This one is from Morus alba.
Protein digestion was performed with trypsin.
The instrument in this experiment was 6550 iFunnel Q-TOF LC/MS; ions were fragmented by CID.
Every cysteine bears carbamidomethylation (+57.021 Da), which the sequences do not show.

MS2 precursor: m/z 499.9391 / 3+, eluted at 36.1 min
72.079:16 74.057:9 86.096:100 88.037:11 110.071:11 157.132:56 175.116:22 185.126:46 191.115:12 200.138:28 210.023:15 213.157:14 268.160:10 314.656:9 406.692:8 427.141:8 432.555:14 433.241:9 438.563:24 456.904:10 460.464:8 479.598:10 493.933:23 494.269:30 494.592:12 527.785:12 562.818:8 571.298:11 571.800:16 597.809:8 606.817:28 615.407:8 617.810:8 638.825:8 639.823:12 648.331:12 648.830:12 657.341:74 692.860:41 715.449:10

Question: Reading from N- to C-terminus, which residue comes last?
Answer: R = arginine.

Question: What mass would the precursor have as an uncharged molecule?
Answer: Multiplying (m/z − 1.00728) by 3 gives a neutral mass of 1496.795 Da.

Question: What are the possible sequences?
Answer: LATASSDHTINVIR
Assignment confidence: 0.99

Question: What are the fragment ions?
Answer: 72.08 (Imm-V); 86.10 (Imm-L/I); 110.07 (Imm-H); 157.13 (a_2); 175.12 (y_1); 185.13 (b_2); 213.16 (VI internal); 438.56 (y_12(3+)); 493.93 (precursor-H2O(3+)); 494.27 (precursor-NH3(3+)); 527.79 (y_9(2+)); 571.30 (y_10(2+)); 597.81 (y_11-H2O(2+)); 606.82 (y_11(2+)); 648.33 (y_12-H2O(2+)); 648.83 (y_12-NH3(2+)); 657.34 (y_12(2+)); 692.86 (y_13(2+)); 715.45 (y_6)